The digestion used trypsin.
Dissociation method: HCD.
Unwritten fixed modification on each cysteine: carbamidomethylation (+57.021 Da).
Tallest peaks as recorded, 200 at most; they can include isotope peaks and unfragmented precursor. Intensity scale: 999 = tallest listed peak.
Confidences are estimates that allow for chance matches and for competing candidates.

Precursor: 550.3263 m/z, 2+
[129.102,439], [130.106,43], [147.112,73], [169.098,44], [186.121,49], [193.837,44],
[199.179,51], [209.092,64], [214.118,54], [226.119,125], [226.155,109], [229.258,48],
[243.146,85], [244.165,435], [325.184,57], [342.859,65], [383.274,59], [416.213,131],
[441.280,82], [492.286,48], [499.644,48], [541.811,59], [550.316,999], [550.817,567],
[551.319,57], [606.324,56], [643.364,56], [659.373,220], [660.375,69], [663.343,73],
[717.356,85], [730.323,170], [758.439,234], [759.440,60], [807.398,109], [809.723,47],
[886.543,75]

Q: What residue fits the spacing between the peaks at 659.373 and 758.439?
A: The separation is 99.066, consistent with valine (V) at residue mass 99.068.

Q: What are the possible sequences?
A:
1. VNKVTTNVPK (0.99)

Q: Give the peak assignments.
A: 129.102 y1-H2O; 130.106 y1-H2O+i; 147.112 y1; 186.121 a2; 214.118 b2; 226.155 y2-H2O; 243.146 internal-NK; 244.165 y2; 325.184 b3-NH3; 416.213 internal-VTTN; 441.280 b4; 541.811 precursor-NH3²⁺; 659.373 y6; 660.375 y6+i; 758.439 y7; 759.440 y7+i

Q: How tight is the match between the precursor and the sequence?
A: The calculated m/z comes out at 550.3271, for an error of -1.5 ppm.